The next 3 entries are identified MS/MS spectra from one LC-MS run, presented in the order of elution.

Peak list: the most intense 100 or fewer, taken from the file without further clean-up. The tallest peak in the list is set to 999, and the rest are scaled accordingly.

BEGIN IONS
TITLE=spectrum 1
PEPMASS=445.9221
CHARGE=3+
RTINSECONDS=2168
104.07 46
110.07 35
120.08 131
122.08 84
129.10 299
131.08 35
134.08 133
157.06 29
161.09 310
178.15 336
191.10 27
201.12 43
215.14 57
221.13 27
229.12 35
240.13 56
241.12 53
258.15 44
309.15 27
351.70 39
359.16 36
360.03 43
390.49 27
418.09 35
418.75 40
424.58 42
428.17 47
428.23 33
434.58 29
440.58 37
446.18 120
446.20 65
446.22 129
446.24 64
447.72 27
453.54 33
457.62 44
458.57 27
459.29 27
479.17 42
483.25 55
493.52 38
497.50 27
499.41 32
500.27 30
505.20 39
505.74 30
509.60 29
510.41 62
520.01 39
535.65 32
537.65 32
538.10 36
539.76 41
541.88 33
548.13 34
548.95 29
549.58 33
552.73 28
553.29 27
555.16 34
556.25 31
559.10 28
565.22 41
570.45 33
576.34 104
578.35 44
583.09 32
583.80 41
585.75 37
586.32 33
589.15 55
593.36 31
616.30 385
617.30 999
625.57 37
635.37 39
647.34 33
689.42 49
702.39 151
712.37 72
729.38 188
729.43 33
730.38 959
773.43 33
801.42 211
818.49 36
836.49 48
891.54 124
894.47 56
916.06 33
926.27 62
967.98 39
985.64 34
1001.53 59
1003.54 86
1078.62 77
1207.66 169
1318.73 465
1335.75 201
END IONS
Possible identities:
  KEIEFLKKETA | 90%
Monoisotopic mass: 1334.7446 Da; Mass error: -0.1 ppm; Intensity explained: 13%; Bond coverage: 6 of 10; Species: Homo sapiens; Observed mass: 1334.744 Da
Peak annotations: 1335.75 (parent), 1207.66 (y10), 120.08 (F immonium), 576.34 (y5), 1078.62 (y9), 240.13 (b2-H2O), 483.25 (b4-NH3), 241.12 (b2-NH3), 689.42 (y6), 836.49 (y7), 258.15 (b2), 418.75 (y7²⁺), 647.34 (b5), 500.27 (b4), 191.10 (y2)

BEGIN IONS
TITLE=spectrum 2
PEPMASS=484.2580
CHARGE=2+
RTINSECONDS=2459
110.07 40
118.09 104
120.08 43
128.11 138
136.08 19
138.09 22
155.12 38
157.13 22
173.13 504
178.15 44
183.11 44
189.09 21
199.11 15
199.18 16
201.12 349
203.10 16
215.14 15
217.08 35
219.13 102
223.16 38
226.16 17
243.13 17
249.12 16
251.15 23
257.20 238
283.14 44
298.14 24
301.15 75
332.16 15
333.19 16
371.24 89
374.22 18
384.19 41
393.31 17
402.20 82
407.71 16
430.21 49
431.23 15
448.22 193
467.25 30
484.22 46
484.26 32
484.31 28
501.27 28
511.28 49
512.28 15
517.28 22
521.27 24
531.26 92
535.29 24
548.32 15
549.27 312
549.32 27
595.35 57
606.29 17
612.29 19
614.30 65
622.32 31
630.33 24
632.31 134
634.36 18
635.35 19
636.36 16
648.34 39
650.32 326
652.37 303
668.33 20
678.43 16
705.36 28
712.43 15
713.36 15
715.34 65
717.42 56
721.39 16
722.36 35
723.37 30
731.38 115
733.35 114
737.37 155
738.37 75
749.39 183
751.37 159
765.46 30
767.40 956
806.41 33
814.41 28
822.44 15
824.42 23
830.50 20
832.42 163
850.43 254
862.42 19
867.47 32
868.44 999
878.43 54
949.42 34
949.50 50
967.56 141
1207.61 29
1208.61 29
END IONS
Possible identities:
  VTDGKFTTV | 99%
Monoisotopic mass: 966.5022 Da; Mass error: -0.8 ppm; Intensity explained: 57%; Bond coverage: 8 of 8; Species: Homo sapiens; Observed mass: 966.501 Da
Peak annotations: 868.44 (y8), 767.40 (y7), 173.13 (a2), 201.12 (b2), 652.37 (y6), 850.43 (b8), 448.22 (internal DGKF), 749.39 (b7), 832.42 (b8-H2O), 731.38 (b7-H2O), 118.09 (y1), 219.13 (y2), 402.20 (internal TDGK), 301.15 (internal DGK), 595.35 (y5), 183.11 (b2-H2O), 120.08 (F immonium), 648.34 (b6), 217.08 (internal TD), 467.25 (y4), 501.27 (b5), 298.14 (b3-H2O), 630.33 (b6-H2O), 189.09 (internal TD-CO), 634.36 (y6-H2O), 333.19 (internal GKF), 721.39 (a7), 203.10 (internal TT), 249.12 (internal FT), 822.44 (a8)

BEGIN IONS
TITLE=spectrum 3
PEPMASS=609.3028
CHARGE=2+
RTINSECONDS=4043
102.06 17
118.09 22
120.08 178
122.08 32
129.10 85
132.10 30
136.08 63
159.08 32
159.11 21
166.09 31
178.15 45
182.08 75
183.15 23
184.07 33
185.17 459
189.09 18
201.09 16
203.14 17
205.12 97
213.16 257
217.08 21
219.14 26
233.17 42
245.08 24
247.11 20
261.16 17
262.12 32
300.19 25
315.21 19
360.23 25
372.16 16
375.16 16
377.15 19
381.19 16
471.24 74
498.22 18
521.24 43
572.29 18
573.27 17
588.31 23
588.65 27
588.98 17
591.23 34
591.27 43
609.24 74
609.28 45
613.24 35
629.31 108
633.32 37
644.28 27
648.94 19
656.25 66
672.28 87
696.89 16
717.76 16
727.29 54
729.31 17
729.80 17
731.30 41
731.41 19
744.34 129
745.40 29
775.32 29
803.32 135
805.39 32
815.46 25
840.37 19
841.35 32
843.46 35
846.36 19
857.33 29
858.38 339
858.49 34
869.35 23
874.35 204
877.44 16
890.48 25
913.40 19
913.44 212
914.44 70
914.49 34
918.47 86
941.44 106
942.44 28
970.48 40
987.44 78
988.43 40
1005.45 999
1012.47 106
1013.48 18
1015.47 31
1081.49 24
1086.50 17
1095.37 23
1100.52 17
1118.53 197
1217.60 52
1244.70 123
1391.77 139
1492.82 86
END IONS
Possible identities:
  VLFNDGTHMAL | 99%
Monoisotopic mass: 1216.5910 Da; Mass error: +0.0 ppm; Intensity explained: 49%; Bond coverage: 9 of 10; Species: Homo sapiens; Observed mass: 1216.591 Da
Peak annotations: 1005.45 (y9), 185.17 (a2), 858.38 (y8), 213.16 (b2), 1118.53 (y10), 120.08 (F immonium), 744.34 (y7), 629.31 (y6), 987.44 (y9-H2O), 471.24 (y4), 1217.60 (parent), 233.17 (internal LF-CO), 841.35 (y8-NH3), 262.12 (internal FN), 159.08 (internal GT), 1015.47 (b9), 132.10 (y1), 360.23 (b3), 840.37 (y8-H2O), 377.15 (internal FND), 572.29 (y5), 261.16 (internal LF), 203.14 (y2), 1100.52 (y10-H2O), 1086.50 (b10)

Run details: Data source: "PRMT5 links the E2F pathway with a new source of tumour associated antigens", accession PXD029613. Source organism: Homo sapiens. Immunopeptidomics of HLA class I peptides from HCT116 colon cancer cells treated with the PRMT5 inhibitor T1-44 or DMSO vehicle. The aim is to find retained-intron-derived peptides presented on MHC class I after PRMT5 inhibition. Sample conditions: strain: HCT116; material: colon cancer cells. The peptides were analyzed without enzymatic digestion. Instrument = Orbitrap Fusion Lumos.